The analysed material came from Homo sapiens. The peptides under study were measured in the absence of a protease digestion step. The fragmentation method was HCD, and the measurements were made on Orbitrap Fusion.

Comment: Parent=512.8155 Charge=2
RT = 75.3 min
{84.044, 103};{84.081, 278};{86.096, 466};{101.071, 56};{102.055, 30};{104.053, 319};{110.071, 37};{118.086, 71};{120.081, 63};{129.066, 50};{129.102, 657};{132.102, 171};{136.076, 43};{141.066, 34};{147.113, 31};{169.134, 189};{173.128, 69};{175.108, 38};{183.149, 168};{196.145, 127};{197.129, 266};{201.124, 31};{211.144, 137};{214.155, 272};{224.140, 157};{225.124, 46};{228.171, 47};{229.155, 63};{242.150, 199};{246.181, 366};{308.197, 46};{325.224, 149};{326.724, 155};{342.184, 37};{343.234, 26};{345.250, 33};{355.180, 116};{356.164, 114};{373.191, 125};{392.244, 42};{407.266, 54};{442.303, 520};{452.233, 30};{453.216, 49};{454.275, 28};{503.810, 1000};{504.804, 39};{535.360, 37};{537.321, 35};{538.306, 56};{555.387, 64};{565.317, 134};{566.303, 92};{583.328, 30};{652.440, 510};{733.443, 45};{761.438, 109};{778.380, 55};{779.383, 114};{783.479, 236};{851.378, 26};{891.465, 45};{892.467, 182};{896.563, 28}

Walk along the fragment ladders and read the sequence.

The 2+ precursor at m/z 512.8155 corresponds to a neutral mass of 1023.616 Da.

y-ion series, C-terminus onward, starting at 19.018 (water plus a proton):
y1 118.086: +99.068 = V
y2 246.181: +128.095 = K
y3 345.250: +99.069 = V
y4 442.303: +97.053 = P
y5 555.387: +113.084 = L/I
y6 652.440: +97.053 = P
y7 783.479: +131.039 = M
y8 896.563: +113.084 = L/I
From the end of the y ladder to the whole peptide (MH+): 128.06 = Q

b series, reading in from the N-terminus, initial value a proton (1.007):
b2 242.150: +241.143 = a gap consistent with L/I + Q
b3 373.191: +131.041 = M
b5 583.328: +210.137 = a gap consistent with L/I + P

The matching sequence is QLMPLPVKV, which has a calculated mass of 1023.615 Da. The ladders do not distinguish L from I.

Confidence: 0.99
Peak labels: imm Q-NH3 = 84.044 | imm K-NH3 = 84.081 | imm L/I = 86.096 | a1 = 101.071 | imm M = 104.053 | y1 = 118.086 | int PV-CO = 169.134 | int PL-CO = 183.149 | int PV = 197.129 | int PL = 211.144 | a2 = 214.155 | b2-H2O = 224.140 | b2-NH3 = 225.124 | y2-H2O = 228.171 | y2-NH3 = 229.155 | b2 = 242.150 | y2 = 246.181 | int PLP = 308.197 | int PVK = 325.224 | y6²⁺ = 326.724 | int LMP = 342.184 | y3 = 345.250 | b3-H2O = 355.180 | b3-NH3 = 356.164 | b3 = 373.191 | y7²⁺ = 392.244 | int PLPV = 407.266 | y4 = 442.303 | b4-H2O = 452.233 | b4-NH3 = 453.216 | b8²⁺ = 454.275 | parent-H2O²⁺ = 503.810 | int PLPVK = 535.360 | y5 = 555.387 | b5-H2O = 565.317 | b5-NH3 = 566.303 | b5 = 583.328 | y6 = 652.440 | b7-H2O = 761.438 | y7 = 783.479 | y8 = 896.563